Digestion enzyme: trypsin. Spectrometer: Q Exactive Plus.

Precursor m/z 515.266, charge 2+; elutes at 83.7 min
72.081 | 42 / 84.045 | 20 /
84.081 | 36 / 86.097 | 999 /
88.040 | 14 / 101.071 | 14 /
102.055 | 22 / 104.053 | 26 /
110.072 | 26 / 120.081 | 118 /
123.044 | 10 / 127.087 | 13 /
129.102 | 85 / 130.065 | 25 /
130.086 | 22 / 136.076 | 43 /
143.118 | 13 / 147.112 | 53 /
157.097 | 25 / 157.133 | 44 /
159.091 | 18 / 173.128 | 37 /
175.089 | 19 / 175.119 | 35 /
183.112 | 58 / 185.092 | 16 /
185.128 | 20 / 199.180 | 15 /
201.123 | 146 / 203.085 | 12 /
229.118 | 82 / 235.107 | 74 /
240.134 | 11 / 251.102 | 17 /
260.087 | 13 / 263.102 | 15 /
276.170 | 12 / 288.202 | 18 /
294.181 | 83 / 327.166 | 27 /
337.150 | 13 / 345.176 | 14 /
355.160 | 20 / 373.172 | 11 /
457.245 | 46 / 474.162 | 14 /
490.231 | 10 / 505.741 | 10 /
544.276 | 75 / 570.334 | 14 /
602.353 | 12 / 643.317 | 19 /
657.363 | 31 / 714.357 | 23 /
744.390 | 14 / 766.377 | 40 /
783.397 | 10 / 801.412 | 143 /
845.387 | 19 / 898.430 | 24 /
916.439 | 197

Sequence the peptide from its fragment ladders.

The precursor appears at m/z 515.266 with charge 2+; its neutral mass is 1028.517 Da.

y series, read from the C-terminus, starting from water plus a proton (19.018):
y1 147.112: +128.094 = K
y2 294.181: +147.069 = F
y3 457.245: +163.064 = Y
y4 544.276: +87.031 = S
y5 657.363: +113.087 = L/I
y6 744.390: +87.027 = S
y7 801.412: +57.022 = G
y8 916.439: +115.027 = D
Going from the last y ion to the whole peptide (MH+): 113.09 = L/I

Series: b; read from: N-terminus; start: a proton (1.007):
b2 229.118: +228.111 = a gap (could be D + L/I, or E + V, or M + P, in either order)
b4 373.172: +144.054 = a gap (could be G + S, in either order)

Calculated mass 1028.518 Da; matched peptide IDGSISYFK. Note that the steps do not separate L from I.

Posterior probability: 99%
What each peak is: 86.097 (immonium L/I), 916.439 (y8), 201.123 (a2), 801.412 (y7), 120.081 (immonium F), 129.102 (y1-H2O), 294.181 (y2), 229.118 (b2), 544.276 (y4), 147.112 (y1), 457.245 (y3), 136.076 (immonium Y), 84.081 (immonium K-NH3), 657.363 (y5), 898.430 (y8-H2O), 130.086 (y1-NH3), 355.160 (b4-H2O), 251.102 (internal SY), 345.176 (a4), 744.390 (y6), 88.040 (immonium D), 260.087 (internal DGS), 276.170 (y2-H2O), 373.172 (b4), 783.397 (y7-H2O)